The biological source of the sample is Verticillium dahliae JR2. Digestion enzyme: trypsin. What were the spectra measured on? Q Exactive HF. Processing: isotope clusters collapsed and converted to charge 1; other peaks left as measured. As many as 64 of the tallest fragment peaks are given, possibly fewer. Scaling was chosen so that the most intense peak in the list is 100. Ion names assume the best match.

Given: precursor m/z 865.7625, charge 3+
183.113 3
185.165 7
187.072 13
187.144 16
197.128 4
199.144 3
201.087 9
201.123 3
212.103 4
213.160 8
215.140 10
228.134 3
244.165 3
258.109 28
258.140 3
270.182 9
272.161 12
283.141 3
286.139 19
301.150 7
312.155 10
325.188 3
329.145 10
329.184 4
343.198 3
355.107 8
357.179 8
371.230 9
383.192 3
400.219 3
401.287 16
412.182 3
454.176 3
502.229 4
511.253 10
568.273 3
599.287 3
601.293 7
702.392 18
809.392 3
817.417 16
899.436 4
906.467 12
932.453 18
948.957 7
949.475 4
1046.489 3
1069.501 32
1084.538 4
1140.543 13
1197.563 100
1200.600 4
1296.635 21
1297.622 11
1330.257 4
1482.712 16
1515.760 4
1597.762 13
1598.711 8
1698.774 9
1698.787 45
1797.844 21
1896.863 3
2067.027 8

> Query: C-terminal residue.
That is arginine (R).

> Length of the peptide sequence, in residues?
24 residues long.

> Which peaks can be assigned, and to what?
y(3) +LIR (401.29), y(5) +WD (702.39), y(6) +D (817.42), y(7) +D (932.45), y(8) +H (1069.50), y(9) +A (1140.54), y(10) +G (1197.56), y(10)^2 (599.29), y(11) +V (1296.64), y(12) +W (1482.71), y(14) +TD (1698.79), y(15) +V (1797.84), y(15)^2 (899.44), y(16)^2 +V (948.96), y(18) +GI (2067.03), y(19)^2 +T (1084.54), b(3) +VGE (286.14), b(4) +A (357.18), b(6)-H2O (511.25), b(7)-H2O (568.27), a(3) (258.14), a(4) (329.18), int VT-H2O (183.11), int IV-CO (185.17), int GE (187.07), int VV (199.14), int EA (201.09), int VT (201.12), int IV (213.16), int VGA (228.13), int GEA (258.11), int GIV (270.18), int TGI (272.16), int AATG (301.15), int GEAA (329.15), int ATGI (343.20), int TGIV (371.23), int VTDW (502.23)

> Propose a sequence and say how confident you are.
VGEAATGIVVTDWVGAHDDWDLIR (99%)

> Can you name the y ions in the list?
y3, y5, y6, y7, y8, y9, y10, y11, y12, y14, y15, y16, y18 and y19.

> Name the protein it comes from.
Phosphatidylinositol-specific phospholipase C X domain-containing protein (VDGE_03270, A0A444RY24), residues 436 to 459; the same sequence is also encoded elsewhere (other genes: 1).

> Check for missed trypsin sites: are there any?
Zero.

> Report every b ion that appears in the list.
b3 and b4.